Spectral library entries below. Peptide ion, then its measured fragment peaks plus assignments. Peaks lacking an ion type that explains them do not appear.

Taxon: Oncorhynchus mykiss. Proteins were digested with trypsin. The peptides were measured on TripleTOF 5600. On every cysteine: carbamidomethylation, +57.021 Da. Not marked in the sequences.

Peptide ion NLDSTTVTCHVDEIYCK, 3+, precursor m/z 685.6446
  200.139;64 <a2>
  203.065;14 <internal-DS>
  211.111;14 <b2-NH3>
  237.134;21 <internal-HV>
  307.148;39 <y2>
  470.206;28 <y3>
  662.778;10 <y10++>
  712.327;17 <y5>
  762.842;26 <y12++>
  813.362;21 <y13++>
  827.374;32 <y6>
  856.875;39 <y14++>
  926.428;39 <y7>
  1063.483;32 <y8>
  1223.538;25 <y9>
  1324.585;32 <y10>
  1809.801;18 <y15-H2O>
  1827.791;100 <y15>
Est. probability: 0.99

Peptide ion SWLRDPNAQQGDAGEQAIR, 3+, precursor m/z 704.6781
  246.125;20 <a2>
  274.121;20 <b2>
  288.202;5 <y2>
  359.239;9 <y3>
  470.730;7 <b8++>
  487.295;13 <y4>
  526.252;6 <b9-NH3++>
  543.296;16 <b4>
  571.298;6 <internal-WLRD>
  616.354;9 <y5>
  658.335;27 <b5>
  673.364;43 <y6>
  744.402;52 <y7>
  755.375;5 <b6>
  859.412;22 <y8>
  863.419;11 <y16++>
  869.423;39 <b7>
  912.470;29 <a8>
  916.445;100 <y9>
  919.976;7 <y17++>
  940.463;44 <b8>
  1026.493;6 <y10-H2O>
  1044.508;63 <y10>
  1051.507;4 <b9-NH3>
  1068.521;34 <b9>
  1155.529;7 <y11-NH3>
  1172.557;6 <y11>
  1179.570;5 <b10-NH3>
Est. probability: 0.99

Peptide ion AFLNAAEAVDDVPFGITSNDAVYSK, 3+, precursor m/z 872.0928
  286.138;17 <internal-AVD>
  299.170;17 <internal-LNA>
  302.148;67 <internal-PFG>
  397.204;100 <y3>
  418.158;21 <internal-TSND>
  446.242;18 <b4>
  496.267;17 <y4>
  517.281;24 <b5>
  567.316;21 <y5>
  717.356;21 <b7>
  883.406;28 <y8>
  887.465;17 <b9>
  984.468;51 <y9>
  985.458;23 <b10-NH3>
  1100.503;17 <b11-NH3>
  1117.501;27 <b11>
  1154.558;71 <y11>
  1301.647;14 <y12>
  1398.673;18 <y13>
Est. probability: 0.99

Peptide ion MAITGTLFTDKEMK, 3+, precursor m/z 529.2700
  203.086;75 <b2>
  474.231;37 <b5>
  585.299;100 <y10++>
  635.812;88 <y11++>
  727.879;76 <y13++>
  751.361;100 <y6>
  898.440;50 <y7>
  1011.520;49 <y8>
  1112.559;25 <y9>
  1169.569;38 <y10>
  1270.645;50 <y11>
  1383.706;75 <y12>
Est. probability: 0.99